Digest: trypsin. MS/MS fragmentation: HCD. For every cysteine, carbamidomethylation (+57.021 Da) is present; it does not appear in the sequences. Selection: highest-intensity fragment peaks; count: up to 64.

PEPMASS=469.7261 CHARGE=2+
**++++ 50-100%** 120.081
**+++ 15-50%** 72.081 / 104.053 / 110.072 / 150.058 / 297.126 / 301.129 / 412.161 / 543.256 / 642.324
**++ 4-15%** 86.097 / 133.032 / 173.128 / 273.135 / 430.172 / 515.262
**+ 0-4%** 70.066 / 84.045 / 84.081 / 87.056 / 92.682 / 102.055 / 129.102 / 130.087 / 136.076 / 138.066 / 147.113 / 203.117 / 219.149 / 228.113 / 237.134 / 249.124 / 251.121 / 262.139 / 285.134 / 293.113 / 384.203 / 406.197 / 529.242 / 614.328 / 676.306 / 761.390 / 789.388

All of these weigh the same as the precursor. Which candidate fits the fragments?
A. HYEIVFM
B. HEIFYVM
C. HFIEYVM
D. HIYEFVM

HYEIVFM (A). How many b and y ions match? 7 for A, 3 for B, 4 for C and 4 for D.

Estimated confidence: 0.95
Annotated peaks: 150.058: y1, 297.126: y2, 301.129: b2, 430.172: b3, 543.256: b4, 642.324: b5, 789.388: b6, 412.161: b3-H2O, 273.135: a2, 515.262: a4, 614.328: a5, 293.113: int(YE), 406.197: int(YEI), 72.081: imm V, 84.045: imm E-H2O, 86.097: imm L/I, 102.055: imm E, 104.053: imm M, 110.072: imm H, 120.081: imm F, 136.076: imm Y